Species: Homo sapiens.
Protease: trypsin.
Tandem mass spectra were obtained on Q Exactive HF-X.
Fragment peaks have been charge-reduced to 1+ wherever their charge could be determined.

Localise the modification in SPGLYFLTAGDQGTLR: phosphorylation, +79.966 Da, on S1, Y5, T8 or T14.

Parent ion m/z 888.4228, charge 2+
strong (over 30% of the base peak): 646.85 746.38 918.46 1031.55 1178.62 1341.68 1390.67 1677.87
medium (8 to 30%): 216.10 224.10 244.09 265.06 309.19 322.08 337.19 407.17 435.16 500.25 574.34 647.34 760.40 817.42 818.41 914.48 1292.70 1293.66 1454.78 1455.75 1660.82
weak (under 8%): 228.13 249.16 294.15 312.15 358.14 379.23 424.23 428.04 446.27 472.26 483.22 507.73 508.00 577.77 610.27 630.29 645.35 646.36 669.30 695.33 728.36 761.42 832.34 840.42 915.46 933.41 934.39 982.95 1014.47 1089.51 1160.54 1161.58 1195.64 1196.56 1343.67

Site = S1; peptide = S[Phospho]PGLYFLTAGDQGTLR. The modification must be on S1, not on Y5, to fit b(3) at 322.08, y(12) at 1341.68 and y(13) at 1454.78. The site that agrees with y(9) at 918.46, y(11) at 1178.62 and y(12) at 1341.68 is S1 and not T8. With the modification on S1 there is a fit to y(9) at 918.46, y(11) at 1178.62 and y(12) at 1341.68; with it on T14 there is not.

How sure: very high
Peak labels: [(446.27, "y(4)"), (574.34, "y(5) +Q"), (746.38, "y(7) +GD"), (817.42, "y(8) +A"), (918.46, "y(9) +T"), (1031.55, "y(10) +L"), (1178.62, "y(11) +F"), (1341.68, "y(12) +Y"), (1454.78, "y(13) +L"), (265.06, "b(2) +S[Phospho]P"), (322.08, "b(3) +G"), (435.16, "b(4) +L"), (728.36, "y(7)-H2O"), (1161.58, "y(11)-NH3"), (224.10, "b(3)-H3PO4"), (337.19, "b(4)-H3PO4"), (500.25, "b(5)-H3PO4"), (760.40, "b(7)-H3PO4"), (1390.67, "b(14)-H3PO4"), (407.17, "a(4)"), (216.10, "int. DQ-CO"), (244.09, "int. DQ"), (358.14, "int. GDQG")]